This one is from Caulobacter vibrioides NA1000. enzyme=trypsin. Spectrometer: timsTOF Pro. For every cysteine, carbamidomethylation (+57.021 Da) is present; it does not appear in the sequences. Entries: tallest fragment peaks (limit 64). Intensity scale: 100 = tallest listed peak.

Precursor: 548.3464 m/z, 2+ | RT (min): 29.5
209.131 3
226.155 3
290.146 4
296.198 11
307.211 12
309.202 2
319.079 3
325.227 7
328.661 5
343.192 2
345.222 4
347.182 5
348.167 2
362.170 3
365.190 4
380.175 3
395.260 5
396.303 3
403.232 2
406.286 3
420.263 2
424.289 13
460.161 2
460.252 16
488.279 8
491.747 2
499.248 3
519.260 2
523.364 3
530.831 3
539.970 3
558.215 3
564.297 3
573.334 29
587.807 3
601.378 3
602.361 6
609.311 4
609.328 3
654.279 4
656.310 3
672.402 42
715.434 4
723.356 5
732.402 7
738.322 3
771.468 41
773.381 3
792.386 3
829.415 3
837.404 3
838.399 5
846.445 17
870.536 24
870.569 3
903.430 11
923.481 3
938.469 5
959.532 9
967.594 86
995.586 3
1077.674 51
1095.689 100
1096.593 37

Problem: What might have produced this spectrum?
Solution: KPVVVIGIDR (prob. 99%)

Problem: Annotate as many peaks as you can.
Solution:
b2-NH3 209.131
b2 226.155
y2 290.146
int. PVV 296.198
b3-H2O 307.211
b3 325.227
b8-NH3++ 395.260
y3 403.232
b4-H2O 406.286
b4 424.289
y4 460.252
b5 523.364
y5 573.334
y6 672.402
y7 771.468
y8 870.536
y9 967.594
p 1095.689

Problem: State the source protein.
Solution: Single-stranded-DNA-specific exonuclease RecJ (recJ, A0A0H3C6L4), residues 405 to 414.

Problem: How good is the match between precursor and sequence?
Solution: Calc. m/z 548.3479, error -2.7 ppm.